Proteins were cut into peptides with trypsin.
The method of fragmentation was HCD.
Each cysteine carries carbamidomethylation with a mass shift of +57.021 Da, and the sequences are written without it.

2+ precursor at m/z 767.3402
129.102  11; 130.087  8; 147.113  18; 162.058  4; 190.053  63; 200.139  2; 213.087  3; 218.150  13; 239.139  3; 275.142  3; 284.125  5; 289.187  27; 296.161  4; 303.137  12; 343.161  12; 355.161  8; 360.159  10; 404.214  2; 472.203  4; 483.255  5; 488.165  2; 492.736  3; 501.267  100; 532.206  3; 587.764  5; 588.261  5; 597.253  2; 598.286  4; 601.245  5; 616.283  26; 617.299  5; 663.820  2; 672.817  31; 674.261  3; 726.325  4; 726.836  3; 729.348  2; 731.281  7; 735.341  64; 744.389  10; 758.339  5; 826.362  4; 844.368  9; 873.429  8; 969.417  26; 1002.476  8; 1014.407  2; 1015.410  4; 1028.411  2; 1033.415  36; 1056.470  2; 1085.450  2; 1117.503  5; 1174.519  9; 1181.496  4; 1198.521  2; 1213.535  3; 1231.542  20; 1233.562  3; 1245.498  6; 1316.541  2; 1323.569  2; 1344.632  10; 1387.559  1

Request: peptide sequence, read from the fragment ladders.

Precursor m/z = 767.3402, charge = 2+, neutral mass = 1532.666 Da.

y series read C-terminus first; origin at water plus a proton (19.018):
y1 147.113: +128.095 = K
y2 218.150: +71.037 = A
y3 289.187: +71.037 = A
y4 404.214: +115.027 = D
y5 501.267: +97.053 = P
y7 744.389: +243.122 = perhaps D + K, or R + S (order unknown)
y8 873.429: +129.040 = E
y9 1002.476: +129.047 = E
y10 1117.503: +115.027 = D
y11 1174.519: +57.016 = G
y12 1231.542: +57.023 = G
y13 1344.632: +113.090 = L/I
From the last y ion up to MH+: 189.04 = M(+15.99) with the terminal +42.01

Beginning at a proton (1.007), read the b ions from the N-terminus:
b1 190.053: +189.046 = M(+15.99) with the terminal +42.01
b2 303.137: +113.084 = L/I
b3 360.159: +57.022 = G
b5 532.206: +172.047 = perhaps D + G (order unknown)
b? 1033.415: +501.209 = an unresolved gap
b? 1245.498: +212.083 = perhaps D + P (order unknown)
b? 1316.541: +71.043 = A
b? 1387.559: +71.018 = A
From the last b ion to the whole peptide (MH+ - H2O): 128.10 = K

So far the sequence reads [Acetyl]-M[Oxidation]LGGDEE[gap 243.122]PDAAK, with masses in place of the unread parts. L = Leu or Ile.

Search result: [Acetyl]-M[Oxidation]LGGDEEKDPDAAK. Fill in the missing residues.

Gap 243.122 -> KD (243.122)
The peptide's calculated mass is 1532.666 Da.

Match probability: 99%
What each peak is: 129.102 = y1-H2O, 130.087 = y1-NH3, 147.113 = y1, 162.058 = a1, 190.053 = b1, 200.139 = y2-H2O, 213.087 = int(DP), 218.150 = y2, 239.139 = b2-CH4SO, 275.142 = a2, 284.125 = int(PDA), 289.187 = y3, 296.161 = b3-CH4SO, 303.137 = b2, 343.161 = int(LGGD), 355.161 = int(PDAA), 360.159 = b3, 404.214 = y4, 483.255 = y5-H2O, 492.736 = y9-H2O++, 501.267 = y5, 532.206 = b5, 587.764 = y11++, 588.261 = y11++ M+1, 597.253 = b6-CH4SO, 598.286 = y6-H2O, 672.817 = y13++, 735.341 = precursor-CH4SO++, 744.389 = y7, 758.339 = precursor-H2O++, 873.429 = y8, 969.417 = b9-CH4SO, 1002.476 = y9, 1015.410 = b9-H2O, 1033.415 = b9, 1117.503 = y10, 1174.519 = y11, 1181.496 = b11-CH4SO, 1213.535 = y12-H2O, 1231.542 = y12, 1245.498 = b11, 1316.541 = b12, 1323.569 = b13-CH4SO, 1344.632 = y13, 1387.559 = b13